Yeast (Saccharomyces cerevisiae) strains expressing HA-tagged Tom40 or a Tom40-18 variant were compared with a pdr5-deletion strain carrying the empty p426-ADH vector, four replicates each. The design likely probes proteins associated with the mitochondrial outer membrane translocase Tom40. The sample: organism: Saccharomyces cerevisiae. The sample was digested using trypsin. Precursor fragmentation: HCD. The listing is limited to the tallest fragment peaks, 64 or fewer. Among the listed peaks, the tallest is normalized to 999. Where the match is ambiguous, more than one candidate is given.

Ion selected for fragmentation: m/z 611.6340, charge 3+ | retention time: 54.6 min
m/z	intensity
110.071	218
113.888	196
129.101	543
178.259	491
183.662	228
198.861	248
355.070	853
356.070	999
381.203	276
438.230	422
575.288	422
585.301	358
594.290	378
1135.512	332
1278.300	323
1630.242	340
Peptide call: KNIGDGLSSSNNAHSGFK
How sure: 0.90
Mods: none
Precursor error: -0.6 ppm
Matched intensity: 40%
Measured neutral mass: 1831.880 Da
Order taken from the database: K1-G6, S8-N12, S15-K18
Ion assignments: y4 (438.230), y5 +H (575.288), y11 (1135.512), b6 (585.301), b12++ (594.290), y1-H2O (129.101), imm H (110.071)